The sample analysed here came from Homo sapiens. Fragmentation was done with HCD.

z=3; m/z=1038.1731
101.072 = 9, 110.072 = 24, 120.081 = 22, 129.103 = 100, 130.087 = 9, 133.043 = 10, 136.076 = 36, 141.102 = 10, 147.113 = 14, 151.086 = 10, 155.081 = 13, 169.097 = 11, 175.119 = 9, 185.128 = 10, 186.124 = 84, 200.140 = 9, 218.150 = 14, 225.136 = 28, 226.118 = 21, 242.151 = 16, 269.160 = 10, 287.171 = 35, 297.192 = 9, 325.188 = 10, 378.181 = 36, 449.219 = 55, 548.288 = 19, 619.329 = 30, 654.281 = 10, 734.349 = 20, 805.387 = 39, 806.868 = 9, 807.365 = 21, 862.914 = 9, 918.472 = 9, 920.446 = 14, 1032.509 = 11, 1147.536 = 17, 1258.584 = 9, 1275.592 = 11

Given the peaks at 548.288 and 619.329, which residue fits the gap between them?
It works out to 71.041, which fits alanine (A) (residue mass 71.037).

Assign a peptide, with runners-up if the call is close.
GKTPGAVNAC[Carbamidomethyl]HLSC[Carbamidomethyl]SALLQDNIADAVAC[Carbamidomethyl]AK
Certainty: secure, 99%

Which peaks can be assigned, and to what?
m/z 101.072: immonium Q
m/z 110.072: immonium H
m/z 129.103: y1-H2O
m/z 130.087: y1-NH3
m/z 133.043: immonium C(cam)
m/z 147.113: y1
m/z 155.081: int. PG
m/z 169.097: b2-NH3
m/z 185.128: int. AL
m/z 186.124: b2
m/z 200.140: y2-H2O
m/z 218.150: y2
m/z 226.118: int. PGA
m/z 242.151: int. LQ
m/z 269.160: b3-H2O
m/z 287.171: b3
m/z 325.188: int. PGAV
m/z 378.181: y3
m/z 449.219: y4
m/z 548.288: y5
m/z 619.329: y6
m/z 734.349: y7
m/z 805.387: y8
m/z 862.914: b17++
m/z 918.472: y9
m/z 1032.509: y10
m/z 1147.536: y11
m/z 1258.584: y12-NH3
m/z 1275.592: y12

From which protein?
Lysozyme C (LYZ, P61626), residues 86 to 115.

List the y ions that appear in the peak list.
y1, y2, y3, y4, y5, y6, y7, y8, y9, y10, y11 and y12.

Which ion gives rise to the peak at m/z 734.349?
m/z 734.349 represents y7, namely the last 7 residues (DAVACAK), charge 1+.